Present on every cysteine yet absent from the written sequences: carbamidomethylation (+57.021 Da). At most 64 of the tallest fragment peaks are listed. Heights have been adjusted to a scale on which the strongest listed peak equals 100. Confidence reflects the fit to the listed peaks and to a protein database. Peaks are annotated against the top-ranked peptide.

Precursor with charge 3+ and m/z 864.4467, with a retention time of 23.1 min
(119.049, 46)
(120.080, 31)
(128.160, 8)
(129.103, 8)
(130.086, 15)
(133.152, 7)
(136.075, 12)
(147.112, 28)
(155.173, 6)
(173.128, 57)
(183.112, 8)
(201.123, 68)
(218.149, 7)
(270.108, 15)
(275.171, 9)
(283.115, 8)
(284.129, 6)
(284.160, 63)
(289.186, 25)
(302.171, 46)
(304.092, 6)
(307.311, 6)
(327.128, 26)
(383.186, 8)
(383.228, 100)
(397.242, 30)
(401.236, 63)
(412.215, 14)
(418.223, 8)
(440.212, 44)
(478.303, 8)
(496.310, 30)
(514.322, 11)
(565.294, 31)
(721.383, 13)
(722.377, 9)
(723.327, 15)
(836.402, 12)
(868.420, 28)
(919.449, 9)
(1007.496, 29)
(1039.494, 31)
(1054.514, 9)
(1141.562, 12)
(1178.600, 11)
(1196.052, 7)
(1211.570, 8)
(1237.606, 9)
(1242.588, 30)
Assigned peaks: 120.08 is imm F, 129.10 is y(1)-H2O, 130.09 is y(1)-NH3, 147.11 is y(1), 173.13 is a(2), 183.11 is b(2)-H2O, 201.12 is b(2), 218.15 is y(2), 270.11 is int(PGD), 284.16 is b(3)-H2O, 289.19 is y(3), 302.17 is b(3), 327.13 is int(PGDG), 383.23 is b(4)-H2O, 401.24 is b(4), 418.22 is y(4), 440.21 is int(PGDGI), 496.31 is b(5)-H2O, 514.32 is b(5), 565.29 is y(5), 721.38 is y(7), 868.42 is y(8), 1039.49 is y(21)(2+), 1054.51 is y(10), 1141.56 is y(11), 1178.60 is y(12)-CH4SO, 1242.59 is y(12)
Peptide matches:
#1 TVTVIPGDGIGPEITSSVM(ox)GVFQ(deam)AAK (confident)
Chemical formula: C114H187N27O39S
Error: -0.7 ppm
Matched intensity: 75%
Protein match: Isocitrate dehydrogenase [NAD] regulatory subunit B, mitochondrial (idhB, Q54B68)
Residues: 31-56
Organism: Dictyostelium discoideum
Order taken from the database: T1-V2, P6-I14, S17-V18, G20-V21

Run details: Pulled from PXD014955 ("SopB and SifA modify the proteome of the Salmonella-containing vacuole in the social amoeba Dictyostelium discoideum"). The study's record names Dictyostelium discoideum and Salmonella enterica subsp. enterica serovar Typhimurium str. 14028S. The sample: fraction: gel slice 7. Proteins were digested with trypsin. Acquisition details: instrument Q Exactive, fragmentation HCD.